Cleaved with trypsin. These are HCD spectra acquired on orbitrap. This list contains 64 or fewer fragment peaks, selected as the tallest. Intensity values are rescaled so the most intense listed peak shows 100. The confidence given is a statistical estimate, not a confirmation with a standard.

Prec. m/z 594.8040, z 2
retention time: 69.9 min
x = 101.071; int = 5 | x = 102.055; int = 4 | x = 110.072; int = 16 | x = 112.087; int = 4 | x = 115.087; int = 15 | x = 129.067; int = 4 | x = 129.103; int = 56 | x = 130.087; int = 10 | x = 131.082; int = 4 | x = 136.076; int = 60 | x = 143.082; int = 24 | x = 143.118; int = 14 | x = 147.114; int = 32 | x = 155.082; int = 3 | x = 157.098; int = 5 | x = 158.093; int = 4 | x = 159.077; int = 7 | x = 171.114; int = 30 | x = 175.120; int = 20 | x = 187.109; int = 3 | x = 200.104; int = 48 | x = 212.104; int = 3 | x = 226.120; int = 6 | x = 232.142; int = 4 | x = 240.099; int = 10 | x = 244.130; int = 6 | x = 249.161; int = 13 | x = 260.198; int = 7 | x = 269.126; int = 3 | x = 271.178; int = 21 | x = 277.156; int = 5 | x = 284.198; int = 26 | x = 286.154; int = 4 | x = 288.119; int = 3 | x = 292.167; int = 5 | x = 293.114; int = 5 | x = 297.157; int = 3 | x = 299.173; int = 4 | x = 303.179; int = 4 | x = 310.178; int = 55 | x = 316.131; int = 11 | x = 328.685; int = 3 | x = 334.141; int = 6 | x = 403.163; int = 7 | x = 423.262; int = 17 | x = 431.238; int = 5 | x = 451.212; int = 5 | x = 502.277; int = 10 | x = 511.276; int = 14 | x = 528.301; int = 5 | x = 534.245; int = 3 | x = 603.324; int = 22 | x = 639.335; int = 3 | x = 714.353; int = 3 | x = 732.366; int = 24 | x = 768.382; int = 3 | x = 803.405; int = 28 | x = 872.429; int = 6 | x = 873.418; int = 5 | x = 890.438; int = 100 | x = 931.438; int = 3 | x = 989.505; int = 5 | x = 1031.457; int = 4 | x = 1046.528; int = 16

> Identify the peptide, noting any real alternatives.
{"AAGVSAETAQQR": "99%"}

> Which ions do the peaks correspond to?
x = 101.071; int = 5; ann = immonium Q | x = 102.055; int = 4; ann = immonium E | x = 110.072; int = 16; ann = n/a | x = 112.087; int = 4; ann = immonium R-NH3 | x = 115.087; int = 15; ann = a2 | x = 129.067; int = 4; ann = int(AG) | x = 129.103; int = 56; ann = int(GV-CO) | x = 130.087; int = 10; ann = n/a | x = 131.082; int = 4; ann = int(SA-CO) | x = 136.076; int = 60; ann = n/a | x = 143.082; int = 24; ann = b2 | x = 143.118; int = 14; ann = n/a | x = 147.114; int = 32; ann = n/a | x = 155.082; int = 3; ann = n/a | x = 157.098; int = 5; ann = int(GV) | x = 158.093; int = 4; ann = y1-NH3 | x = 159.077; int = 7; ann = int(SA) | x = 171.114; int = 30; ann = n/a | x = 175.120; int = 20; ann = y1 | x = 187.109; int = 3; ann = int(VS) | x = 200.104; int = 48; ann = b3 | x = 212.104; int = 3; ann = n/a | x = 226.120; int = 6; ann = int(GVS-H2O) | x = 232.142; int = 4; ann = n/a | x = 240.099; int = 10; ann = n/a | x = 244.130; int = 6; ann = int(GVS) | x = 249.161; int = 13; ann = n/a | x = 260.198; int = 7; ann = n/a | x = 269.126; int = 3; ann = n/a | x = 271.178; int = 21; ann = a4 | x = 277.156; int = 5; ann = n/a | x = 284.198; int = 26; ann = n/a | x = 286.154; int = 4; ann = y2-NH3 | x = 288.119; int = 3; ann = int(SAE) | x = 292.167; int = 5; ann = n/a | x = 293.114; int = 5; ann = n/a | x = 297.157; int = 3; ann = n/a | x = 299.173; int = 4; ann = b4 | x = 303.179; int = 4; ann = y2 | x = 310.178; int = 55; ann = n/a | x = 316.131; int = 11; ann = n/a | x = 328.685; int = 3; ann = n/a | x = 334.141; int = 6; ann = n/a | x = 403.163; int = 7; ann = n/a | x = 423.262; int = 17; ann = n/a | x = 431.238; int = 5; ann = y3 | x = 451.212; int = 5; ann = n/a | x = 502.277; int = 10; ann = y4 | x = 511.276; int = 14; ann = n/a | x = 528.301; int = 5; ann = n/a | x = 534.245; int = 3; ann = n/a | x = 603.324; int = 22; ann = y5 | x = 639.335; int = 3; ann = n/a | x = 714.353; int = 3; ann = y6-H2O | x = 732.366; int = 24; ann = y6 | x = 768.382; int = 3; ann = n/a | x = 803.405; int = 28; ann = y7 | x = 872.429; int = 6; ann = y8-H2O | x = 873.418; int = 5; ann = y8-NH3 | x = 890.438; int = 100; ann = y8 | x = 931.438; int = 3; ann = n/a | x = 989.505; int = 5; ann = y9 | x = 1031.457; int = 4; ann = n/a | x = 1046.528; int = 16; ann = y10

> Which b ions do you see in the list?
b2, b3 and b4.